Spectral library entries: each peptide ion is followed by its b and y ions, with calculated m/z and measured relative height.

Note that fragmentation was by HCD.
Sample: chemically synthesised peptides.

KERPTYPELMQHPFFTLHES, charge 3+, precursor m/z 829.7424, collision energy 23
235.092  5 y2
372.151  34 y3
414.246  3 b3
485.235  5 y4
489.240  8 y8++
557.769  16 y9++
586.283  5 y5
621.799  3 y10++
623.318  8 b10++
687.348  27 b11++
733.352  10 y6
743.861  11 y12++
755.877  100 b12++
775.410  5 b6
804.404  5 b13++
856.909  5 y14++
877.938  5 b14++
951.472  6 b15++
977.473  48 y8
1001.505  8 b8
1001.996  10 b16++
1037.491  5 y17++
1058.538  60 b17++
1114.532  8 y9
1115.541  3 y18++
1127.067  13 b18++
1180.062  5 y19++
1245.630  3 b10
1373.688  5 b11

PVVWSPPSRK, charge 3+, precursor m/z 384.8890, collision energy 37
147.113  3 y1
197.128  65 b2
244.153  3 y4++
292.679  11 y5++
296.197  25 b3
303.214  2 y2
390.246  12 y3
482.276  3 b4
487.299  100 y4
569.308  7 b5
584.352  30 y5
671.383  13 y6
857.463  3 y7

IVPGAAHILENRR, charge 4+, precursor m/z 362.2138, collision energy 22
213.160  7 b2
223.135  3 y3++
344.198  1 y5++
379.548  4 y10+++
400.741  2 y6++
411.899  100 y11+++
469.270  3 y7++
504.789  4 y8++
540.307  8 y9++
568.818  38 y10++

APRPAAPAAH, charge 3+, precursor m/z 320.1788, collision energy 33
156.077  100 y1
169.097  11 b2
198.106  11 y4++
211.629  4 b4++
227.114  30 y2
247.148  3 b5++
298.151  20 y3
325.198  13 b3
395.204  15 y4
422.251  14 b4
493.288  43 b5
564.325  8 b6
661.378  4 b7
732.415  5 b8

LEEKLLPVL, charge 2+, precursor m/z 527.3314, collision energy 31
132.102  98 y1
231.170  13 y2
243.134  53 b2
328.223  64 y3
372.177  12 b3
412.250  45 b7++
500.271  25 b4
613.356  51 b5
726.440  100 b6
811.529  39 y7
823.492  17 b7
922.561  50 b8
940.571  17 y8

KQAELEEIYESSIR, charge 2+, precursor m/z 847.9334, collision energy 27
175.119  16 y1
257.161  18 b2
288.203  3 y2
328.198  14 b3
375.235  6 y3
457.241  19 b4
462.267  28 y4
570.325  23 b5
591.310  16 y5
617.304  2 b10++
699.367  19 b6
754.373  60 y6
783.886  18 y13++
828.410  17 b7
867.457  37 y7
941.494  20 b8
996.500  48 y8
1104.557  8 b9
1125.542  60 y9
1233.600  9 b10
1238.626  52 y10
1320.632  3 b11
1367.669  37 y11
1438.706  100 y12
1520.748  2 b13
1566.765  31 y13

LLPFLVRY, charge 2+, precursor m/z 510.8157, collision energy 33
182.081  3 y1
227.175  10 b2
338.182  3 y2
397.732  94 y6++
437.251  12 y3
454.274  1 y7++
550.335  60 y4
697.403  63 y5
794.456  100 y6
907.540  2 y7

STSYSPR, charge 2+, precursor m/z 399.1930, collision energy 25
175.119  4 y1
189.087  21 b2
272.172  5 y2
305.153  2 y5++
355.677  2 y6++
359.204  21 y3
522.267  25 y4
609.299  100 y5
710.347  3 y6

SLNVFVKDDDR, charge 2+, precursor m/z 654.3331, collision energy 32
175.119  36 y1
201.123  26 b2
290.146  30 y2
315.166  56 b3
324.651  2 y5++
374.185  2 y6++
405.173  15 y3
414.235  22 b4
447.719  14 y7++
497.254  13 y8++
520.200  19 y4
554.275  29 y9++
561.303  8 b5
610.817  9 y10++
648.295  44 y5
660.372  2 b6
747.363  50 y6
894.432  100 y7
903.493  3 b8
993.500  19 y8
1018.520  5 b9
1107.543  25 y9
1133.547  4 b10

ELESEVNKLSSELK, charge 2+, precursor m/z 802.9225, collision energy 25
147.113  31 y1
243.134  38 b2
260.197  54 y2
372.177  23 b3
476.271  8 y4
563.304  38 y5
617.338  77 y11++
673.328  15 b12++
676.388  15 y6
681.859  100 y12++
738.401  46 y13++
804.483  8 y7
918.525  62 y8
1017.594  62 y9
1042.542  15 b9
1129.573  8 b10
1146.636  31 y10
1233.668  62 y11
1345.648  31 b12
1362.711  38 y12

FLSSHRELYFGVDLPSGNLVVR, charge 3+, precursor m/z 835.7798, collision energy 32
175.119  7 y1
261.160  7 b2
274.187  2 y2
348.192  2 b3
373.256  2 y3
421.248  16 y8++
429.217  6 b7++
485.759  11 b8++
486.340  1 y4
567.291  13 b9++
600.383  1 y5
640.825  9 b10++
657.404  8 y6
669.336  18 b11++
718.870  5 b12++
728.384  1 b6
744.436  21 y7
776.383  28 b13++
841.489  100 y8
857.426  3 b7
953.478  1 b17++
954.573  17 y9
967.528  1 y17++
970.510  8 b8
1069.600  19 y10
1079.574  2 y19++
1116.576  1 b20++
1123.090  11 y20++
1133.574  12 b9
1168.668  2 y11
1179.632  1 y21++
1225.690  7 y12
1280.642  2 b10
1337.664  6 b11
1372.758  2 y13
1436.732  1 b12
1551.759  14 b13
1664.843  2 b14

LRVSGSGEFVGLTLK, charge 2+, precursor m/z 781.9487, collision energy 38
147.113  72 y1
260.197  44 y2
270.192  10 b2
361.245  30 y3
393.709  8 b8++
467.243  11 b9++
474.329  3 y4
516.777  3 b10++
531.350  18 y5
545.288  2 b11++
600.346  3 b6
630.419  3 y6
652.354  3 b13++
657.368  8 b7
786.410  95 b8
933.479  85 b9
1032.547  27 b10
1089.569  100 b11
1107.604  2 y11
1194.636  2 y12
1202.653  15 b12
1293.705  2 y13
1303.700  12 b13
1416.785  3 b14